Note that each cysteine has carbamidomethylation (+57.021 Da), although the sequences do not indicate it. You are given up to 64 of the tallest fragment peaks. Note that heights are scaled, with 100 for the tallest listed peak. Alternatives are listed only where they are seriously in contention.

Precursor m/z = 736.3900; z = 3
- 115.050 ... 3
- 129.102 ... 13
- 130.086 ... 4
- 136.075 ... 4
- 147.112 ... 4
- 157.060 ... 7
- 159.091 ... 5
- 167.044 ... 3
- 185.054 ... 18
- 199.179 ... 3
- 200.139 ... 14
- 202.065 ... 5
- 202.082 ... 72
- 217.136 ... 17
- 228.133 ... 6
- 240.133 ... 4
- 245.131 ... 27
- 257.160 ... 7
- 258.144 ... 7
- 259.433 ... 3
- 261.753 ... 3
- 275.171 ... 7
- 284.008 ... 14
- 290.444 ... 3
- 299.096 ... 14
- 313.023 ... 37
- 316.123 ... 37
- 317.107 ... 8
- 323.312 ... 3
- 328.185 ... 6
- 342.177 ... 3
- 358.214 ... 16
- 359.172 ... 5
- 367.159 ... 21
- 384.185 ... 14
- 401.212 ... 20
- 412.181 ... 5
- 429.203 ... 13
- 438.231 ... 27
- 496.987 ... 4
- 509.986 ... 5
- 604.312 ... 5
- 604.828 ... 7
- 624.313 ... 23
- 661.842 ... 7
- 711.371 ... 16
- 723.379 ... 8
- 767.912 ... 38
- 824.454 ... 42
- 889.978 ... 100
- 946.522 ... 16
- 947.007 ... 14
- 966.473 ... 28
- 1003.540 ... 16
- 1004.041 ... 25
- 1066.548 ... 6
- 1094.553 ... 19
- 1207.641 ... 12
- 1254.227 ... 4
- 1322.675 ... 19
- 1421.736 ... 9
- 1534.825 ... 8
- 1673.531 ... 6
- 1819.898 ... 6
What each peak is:
129.102	y1-H2O
130.086	y1-NH3
136.075	Y immonium
147.112	y1
159.091	W immonium
185.054	b2-NH3
200.139	int(NI-CO)
202.082	b2
217.136	int(IM-CO)
228.133	int(NI)
245.131	int(IM)
257.160	y2-H2O
258.144	y2-NH3
275.171	y2
299.096	b3-NH3
316.123	b3
328.185	int(LVD)
342.177	int(NNI)
358.214	int(IMI)
359.172	int(NIM)
401.212	a4
412.181	b4-NH3
429.203	b4
438.231	y3
624.313	y4
661.842	y10²⁺
711.371	y11²⁺
723.379	y5
767.912	y12²⁺
824.454	y13²⁺
889.978	y14²⁺
946.522	y15²⁺
966.473	y7
1003.540	y16²⁺
1004.041	y16²⁺ M+1
1094.553	y8
1207.641	y9
1322.675	y10
1421.736	y11
1534.825	y12
Peptide candidates:
1. SNNIMILVDLKNEVWYQK - firm, 99%
PTMs: none
Precursor error: +1.2 ppm
Matched intensity: 79%
Bonds covered: 15 of 17

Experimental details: Sample source (organism): Homo sapiens. For digestion, trypsin was used. The data were collected using HCD fragmentation.